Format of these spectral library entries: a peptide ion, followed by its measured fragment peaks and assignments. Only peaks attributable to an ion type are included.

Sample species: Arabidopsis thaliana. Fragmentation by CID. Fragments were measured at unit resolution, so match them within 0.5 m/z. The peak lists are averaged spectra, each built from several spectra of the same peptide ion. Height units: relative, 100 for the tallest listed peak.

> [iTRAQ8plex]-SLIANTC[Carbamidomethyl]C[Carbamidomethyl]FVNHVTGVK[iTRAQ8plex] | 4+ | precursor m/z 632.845
451.35 -- 100 <y1>
452.42 -- 21 <y1 M+1>
579.48 -- 12 <y8++>
607.64 -- 49 <y3>
618.22 -- 36 <b3>
686.43 -- 20 <b9++>
708.30 -- 46 <y4>
733.08 -- 15 <y10++>
813.13 -- 21 <y11++>
911.15 -- 16 <b13++>
990.14 -- 44 <b15++>
Posterior probability: 99%